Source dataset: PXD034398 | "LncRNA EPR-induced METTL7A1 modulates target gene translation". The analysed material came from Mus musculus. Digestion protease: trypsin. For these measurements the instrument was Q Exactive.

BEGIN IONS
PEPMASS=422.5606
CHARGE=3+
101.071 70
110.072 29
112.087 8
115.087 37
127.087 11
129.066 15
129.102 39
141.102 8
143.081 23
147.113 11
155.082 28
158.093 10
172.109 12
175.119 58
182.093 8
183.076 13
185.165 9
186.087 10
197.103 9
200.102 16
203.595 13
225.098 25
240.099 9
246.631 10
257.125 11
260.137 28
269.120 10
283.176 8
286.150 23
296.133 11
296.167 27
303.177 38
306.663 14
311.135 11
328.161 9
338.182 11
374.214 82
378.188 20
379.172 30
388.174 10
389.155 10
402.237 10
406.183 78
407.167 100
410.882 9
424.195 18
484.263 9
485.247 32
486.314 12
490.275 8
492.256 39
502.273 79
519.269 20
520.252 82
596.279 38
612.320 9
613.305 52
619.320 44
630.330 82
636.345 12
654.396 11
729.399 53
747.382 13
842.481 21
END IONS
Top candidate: QASHIVQQAQR, 0.99
Calculated mass: 1264.6636 Da
Bonds covered: 9 of 10
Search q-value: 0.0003
From protein: Pleckstrin homology-like domain family B member 2 (Phldb2, Q8K1N2)
Species: Mus musculus
Residues the ladder does not order: Q1-A2
Fragment annotation:
* 407.167 = b4-17
* 630.330 = y5
* 520.252 = b5-17
* 374.214 = y3
* 502.273 = y4
* 406.183 = b4-18
* 101.071 = a1
* 175.119 = y1
* 729.399 = y6
* 613.305 = y5-17
* 619.320 = b6-17
* 303.177 = y2
* 485.247 = y4-17
* 110.072 = immonium H
* 260.137 = b5-18^2
* 225.098 = SH internal
* 286.150 = y2-17
* 842.481 = y7
* 519.269 = b5-18
* 424.195 = b4
* 200.102 = b2
* 183.076 = b2-17
* 203.595 = b4-18^2
* 747.382 = b7-17
* 636.345 = b6
* 172.109 = a2
* 338.182 = SHI internal
* 257.125 = QQ internal
* 296.133 = ASH internal
* 158.093 = y1-17
* 197.103 = SH-28 internal
* 328.161 = QQA internal
* 484.263 = y4-18
* 112.087 = immonium R-17
* 182.093 = b2-18
* 490.275 = y8^2